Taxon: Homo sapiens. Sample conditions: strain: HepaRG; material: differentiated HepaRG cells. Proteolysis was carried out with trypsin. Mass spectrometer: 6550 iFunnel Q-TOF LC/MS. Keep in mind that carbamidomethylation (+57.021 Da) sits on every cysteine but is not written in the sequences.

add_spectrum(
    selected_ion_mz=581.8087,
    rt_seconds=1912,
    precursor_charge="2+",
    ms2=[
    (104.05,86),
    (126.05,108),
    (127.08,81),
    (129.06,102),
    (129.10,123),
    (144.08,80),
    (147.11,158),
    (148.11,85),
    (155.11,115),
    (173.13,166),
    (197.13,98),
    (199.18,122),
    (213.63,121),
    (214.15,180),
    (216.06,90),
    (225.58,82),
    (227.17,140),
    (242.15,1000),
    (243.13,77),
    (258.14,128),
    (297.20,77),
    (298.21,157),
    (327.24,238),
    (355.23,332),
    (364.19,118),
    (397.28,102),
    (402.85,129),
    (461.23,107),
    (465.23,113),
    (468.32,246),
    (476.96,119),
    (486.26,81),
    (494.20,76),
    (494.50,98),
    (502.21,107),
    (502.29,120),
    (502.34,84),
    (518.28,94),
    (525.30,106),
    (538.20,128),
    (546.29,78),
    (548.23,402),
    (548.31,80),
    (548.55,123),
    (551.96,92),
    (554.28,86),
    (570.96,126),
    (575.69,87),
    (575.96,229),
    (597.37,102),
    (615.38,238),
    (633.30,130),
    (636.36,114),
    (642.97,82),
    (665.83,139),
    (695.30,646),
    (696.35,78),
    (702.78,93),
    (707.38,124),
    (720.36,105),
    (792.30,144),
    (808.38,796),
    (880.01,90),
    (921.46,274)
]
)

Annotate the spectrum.
y_1 147.11 | y_5 548.23 | y_6 695.30 | y_7 808.38 | y_8 921.46 | y_8++ 461.23 | y_10++ 546.29 | b_2 129.06 | b_3 242.15 | b_4 355.23 | b_5 468.32 | b_6 615.38 | b_6-H2O 597.37 | a_3 214.15 | a_4 327.24 | LI-CO internal 199.18 | LI internal 227.17 | GLIL internal 397.28

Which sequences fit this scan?
AGLILFGNDDK, 99%

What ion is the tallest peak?
m/z 242.15, ion b_3, the first 3 residues (AGL), charge 1+.

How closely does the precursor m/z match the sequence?
Compared with the calculated m/z (581.8088), the error amounts to -0.1 ppm.

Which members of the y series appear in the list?
y1, y5, y6, y7, y8 and y10.